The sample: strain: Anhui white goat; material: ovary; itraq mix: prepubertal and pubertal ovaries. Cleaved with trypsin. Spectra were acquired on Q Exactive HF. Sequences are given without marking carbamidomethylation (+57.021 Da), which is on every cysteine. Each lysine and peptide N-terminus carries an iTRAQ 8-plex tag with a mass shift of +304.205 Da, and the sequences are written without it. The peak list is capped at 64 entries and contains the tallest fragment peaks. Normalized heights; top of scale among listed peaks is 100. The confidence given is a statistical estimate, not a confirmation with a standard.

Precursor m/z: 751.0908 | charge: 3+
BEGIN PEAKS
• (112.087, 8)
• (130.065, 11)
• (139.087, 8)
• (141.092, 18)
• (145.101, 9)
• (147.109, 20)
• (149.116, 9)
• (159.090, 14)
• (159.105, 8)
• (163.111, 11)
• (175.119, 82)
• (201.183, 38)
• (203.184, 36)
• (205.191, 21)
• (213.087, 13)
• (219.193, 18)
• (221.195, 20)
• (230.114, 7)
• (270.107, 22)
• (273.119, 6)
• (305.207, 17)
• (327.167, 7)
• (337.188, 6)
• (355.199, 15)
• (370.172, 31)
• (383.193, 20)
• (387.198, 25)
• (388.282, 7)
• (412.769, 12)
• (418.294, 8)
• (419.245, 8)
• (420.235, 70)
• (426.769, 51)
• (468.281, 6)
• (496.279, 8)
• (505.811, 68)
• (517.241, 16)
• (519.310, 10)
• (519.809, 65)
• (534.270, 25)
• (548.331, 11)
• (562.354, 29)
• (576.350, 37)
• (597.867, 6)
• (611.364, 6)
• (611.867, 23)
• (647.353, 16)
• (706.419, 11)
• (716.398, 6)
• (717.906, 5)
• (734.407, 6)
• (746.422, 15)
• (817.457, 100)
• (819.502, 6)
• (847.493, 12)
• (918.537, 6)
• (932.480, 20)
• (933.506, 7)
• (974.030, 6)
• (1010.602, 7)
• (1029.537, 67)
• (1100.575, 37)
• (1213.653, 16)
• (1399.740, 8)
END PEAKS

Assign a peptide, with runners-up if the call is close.
DKWLAPDGLIFPDR, probability 99%

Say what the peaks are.
imm. R-NH3 (112.087), imm. W (159.090), y1 (175.119), int. PD (213.087), int. PDG (270.107), y2-NH3 (273.119), y3-NH3 (370.172), int. PDGL (383.193), y3 (387.198), b1 (420.235), b2 2+ (426.769), int. PDGLI (496.279), y4-NH3 (517.241), b3 2+ (519.809), y4 (534.270), b4 2+ (576.350), b5 2+ (611.867), y5 (647.353), b7 2+ (717.906), b8 2+ (746.422), y7 (817.457), y8 (932.480), y9 (1029.537), y10 (1100.575), y11 (1213.653), y12 (1399.740)

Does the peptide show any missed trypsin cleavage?
1: after K2.

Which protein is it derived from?
type I protein arginine methyltransferase (PRMT1, A0A8C2RUU1), residues 164 to 177.

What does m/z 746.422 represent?
The peak at m/z 746.422 is b8 2+: the first 8 residues (DKWLAPDG), charge 2+.

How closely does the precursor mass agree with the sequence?
We calculate m/z 751.0947, so the error is -5.2 ppm.